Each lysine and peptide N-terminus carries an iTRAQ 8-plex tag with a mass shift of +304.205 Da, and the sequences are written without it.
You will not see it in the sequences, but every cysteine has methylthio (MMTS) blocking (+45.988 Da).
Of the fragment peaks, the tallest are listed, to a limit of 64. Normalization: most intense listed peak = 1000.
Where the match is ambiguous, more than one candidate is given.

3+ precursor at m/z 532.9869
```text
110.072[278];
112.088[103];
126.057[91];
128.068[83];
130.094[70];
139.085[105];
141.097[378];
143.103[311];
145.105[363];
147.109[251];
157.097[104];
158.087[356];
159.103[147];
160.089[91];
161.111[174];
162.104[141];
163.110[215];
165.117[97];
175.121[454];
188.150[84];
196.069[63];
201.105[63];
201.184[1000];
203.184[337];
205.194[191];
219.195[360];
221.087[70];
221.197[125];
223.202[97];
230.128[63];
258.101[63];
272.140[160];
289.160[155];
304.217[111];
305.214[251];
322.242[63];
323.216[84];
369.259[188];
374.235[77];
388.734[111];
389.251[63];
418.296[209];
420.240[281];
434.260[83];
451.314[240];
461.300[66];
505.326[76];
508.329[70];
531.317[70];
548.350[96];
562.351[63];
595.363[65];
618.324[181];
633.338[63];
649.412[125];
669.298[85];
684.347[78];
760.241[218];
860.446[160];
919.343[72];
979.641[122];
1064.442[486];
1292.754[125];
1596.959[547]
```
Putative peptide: KLELSENR
Probability: 90%
Chemical formula: C55[13C]14H121N19[15N]2O21 | Monoisotopic mass: 1595.9456 Da | Precursor mass error: -4.2 ppm | Explained intensity: 21% | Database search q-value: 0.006 | Taxon: Homo sapiens
Peak identities:
m/z 175.12: y1
m/z 289.16: y2
m/z 618.32: y5
m/z 860.45: y7
m/z 369.26: b1^2+
m/z 979.64: b3
m/z 272.14: y2-NH3
m/z 1596.96: parent
m/z 112.09: imm(R-NH3)
m/z 305.21: tag ion

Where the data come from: Material from Homo sapiens was analysed. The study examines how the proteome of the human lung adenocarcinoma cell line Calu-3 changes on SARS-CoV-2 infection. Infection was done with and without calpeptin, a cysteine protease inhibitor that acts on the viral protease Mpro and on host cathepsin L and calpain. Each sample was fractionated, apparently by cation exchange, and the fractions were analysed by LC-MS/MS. Experimental condition: strain: Calu-3; material: cells. Enzyme used for proteolysis: trypsin. Instrument for these spectra: TripleTOF 5600.